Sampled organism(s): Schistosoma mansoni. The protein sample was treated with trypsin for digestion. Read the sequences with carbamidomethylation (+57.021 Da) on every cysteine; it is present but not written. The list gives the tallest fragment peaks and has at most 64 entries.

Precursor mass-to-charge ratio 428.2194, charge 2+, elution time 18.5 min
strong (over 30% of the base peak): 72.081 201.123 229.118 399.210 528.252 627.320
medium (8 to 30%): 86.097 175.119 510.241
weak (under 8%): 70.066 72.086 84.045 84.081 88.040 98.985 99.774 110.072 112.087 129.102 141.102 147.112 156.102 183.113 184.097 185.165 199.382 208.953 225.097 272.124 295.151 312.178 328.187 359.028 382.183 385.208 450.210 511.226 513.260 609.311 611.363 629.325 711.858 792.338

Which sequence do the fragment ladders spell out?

Given a precursor m/z of 428.2194 and a charge of 2+, the neutral mass equals 854.424 Da.

With water plus a proton (19.018) as the starting point, the y ladder from the C-terminus reads:
y1 175.119: +156.101 = R
y2 312.178: +137.059 = H
y3 399.210: +87.032 = S
y4 528.252: +129.042 = E
y5 627.320: +99.068 = V
What remains between the final y ion and the whole peptide (MH+)? 228.11 = a gap (could be D + L/I, or E + V, or M + P, in either order)

b ladder, starting at 1.007 for a proton, read from the N-terminus:
b2 229.118: +228.111 = a gap (could be D + L/I, or E + V, or M + P, in either order)
b3 328.187: +99.069 = V

Putting the steps together: (228.111 Da)VESHR. This is not a full sequence.

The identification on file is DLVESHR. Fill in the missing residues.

228.111 Da is DL, whose residues add up to 228.111.
Its calculated mass is 854.425 Da, and the precursor gives 854.424.

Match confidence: 99%
Peak labels:
  175.119 y1
  312.178 y2
  399.210 y3
  528.252 y4
  627.320 y5
  229.118 b2
  328.187 b3
  295.151 y2-17
  382.183 y3-17
  510.241 y4-18
  511.226 y4-17
  609.311 y5-18
  88.040 a1
  201.123 a2
  225.097 int SH
  72.081 imm V
  84.045 imm E-18
  86.097 imm L/I
  110.072 imm H
  112.087 imm R-17